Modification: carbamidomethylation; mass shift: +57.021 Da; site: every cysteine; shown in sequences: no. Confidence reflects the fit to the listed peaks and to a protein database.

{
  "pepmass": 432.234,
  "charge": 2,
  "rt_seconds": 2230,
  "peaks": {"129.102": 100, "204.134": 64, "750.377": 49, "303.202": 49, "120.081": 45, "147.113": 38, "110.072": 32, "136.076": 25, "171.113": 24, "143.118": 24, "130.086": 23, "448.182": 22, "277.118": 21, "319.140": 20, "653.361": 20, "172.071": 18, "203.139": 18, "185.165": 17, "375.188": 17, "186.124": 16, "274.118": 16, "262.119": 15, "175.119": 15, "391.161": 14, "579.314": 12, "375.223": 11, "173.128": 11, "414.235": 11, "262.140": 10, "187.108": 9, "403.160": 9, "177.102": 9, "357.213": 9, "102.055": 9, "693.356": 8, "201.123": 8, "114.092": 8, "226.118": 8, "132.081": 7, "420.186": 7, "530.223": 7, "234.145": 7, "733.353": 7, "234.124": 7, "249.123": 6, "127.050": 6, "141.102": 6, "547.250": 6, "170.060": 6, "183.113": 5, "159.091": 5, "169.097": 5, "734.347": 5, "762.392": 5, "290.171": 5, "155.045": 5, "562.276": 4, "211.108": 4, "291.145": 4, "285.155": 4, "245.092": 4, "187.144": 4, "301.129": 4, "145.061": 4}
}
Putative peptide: IGNFEVGK (near certain)
Elemental formula: C39H62N10O12; Calculated monoisotopic mass: 862.4549 Da; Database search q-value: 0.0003; Observed mass: 862.453 Da; Cleavage: one end was not made by the enzyme; Order not shown by the fragments: F4-E5
Ion assignments:
imm(E): 102.055
imm(F): 120.081
y1-H2O: 129.102
y1-NH3: 130.086
a2: 143.118
y1: 147.113
b2: 171.113
y2-H2O: 186.124
y2-NH3: 187.108
y2: 204.134
b3: 285.155
y3: 303.202
internal GNF: 319.140
internal NFE: 391.161
y4-H2O: 414.235
internal GNFE: 448.182
y5: 579.314
y6: 693.356
y7-NH3: 733.353
y7: 750.377

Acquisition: Source organism: Equus caballus. The proteins underwent trypsin digestion. Which instrument? Q Exactive.